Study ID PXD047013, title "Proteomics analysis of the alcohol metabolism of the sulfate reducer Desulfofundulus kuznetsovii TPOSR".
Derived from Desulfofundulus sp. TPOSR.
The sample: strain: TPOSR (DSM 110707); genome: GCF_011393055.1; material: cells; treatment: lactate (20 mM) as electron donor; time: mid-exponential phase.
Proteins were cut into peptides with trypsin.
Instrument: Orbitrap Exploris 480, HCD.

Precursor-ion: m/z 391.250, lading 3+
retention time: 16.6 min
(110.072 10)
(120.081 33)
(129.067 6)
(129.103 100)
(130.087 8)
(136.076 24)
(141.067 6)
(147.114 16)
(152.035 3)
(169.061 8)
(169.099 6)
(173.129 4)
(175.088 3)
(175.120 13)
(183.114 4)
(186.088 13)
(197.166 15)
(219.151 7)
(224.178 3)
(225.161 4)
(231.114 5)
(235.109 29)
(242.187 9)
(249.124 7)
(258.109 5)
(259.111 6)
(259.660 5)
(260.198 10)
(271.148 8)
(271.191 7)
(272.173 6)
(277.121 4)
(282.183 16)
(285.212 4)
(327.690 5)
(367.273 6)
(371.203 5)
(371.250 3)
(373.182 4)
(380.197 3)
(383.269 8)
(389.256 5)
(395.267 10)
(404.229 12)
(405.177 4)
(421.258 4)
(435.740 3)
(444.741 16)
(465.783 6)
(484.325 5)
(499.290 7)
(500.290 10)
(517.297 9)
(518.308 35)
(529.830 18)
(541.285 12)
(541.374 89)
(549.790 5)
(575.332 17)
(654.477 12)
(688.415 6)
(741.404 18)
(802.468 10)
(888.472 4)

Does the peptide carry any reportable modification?
Negative.

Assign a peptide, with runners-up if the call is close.
IKKNLGPVRF
Certainty: 0.99

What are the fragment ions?
imm. F at 120.081 | b2-H2O at 224.178 | b2-NH3 at 225.161 | b2 at 242.187 | y4++ at 259.660 | y3-NH3 at 404.229 | y3 at 421.258 | y8++ at 465.783 | b4 at 484.325 | y4 at 518.308 | y9++ at 529.830 | y5 at 575.332 | y6 at 688.415 | y7 at 802.468

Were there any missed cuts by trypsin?
It contains 3, located after K2, K3 and R9.

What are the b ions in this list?
b2 and b4.

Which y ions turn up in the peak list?
y3, y4, y5, y6, y7, y8 and y9.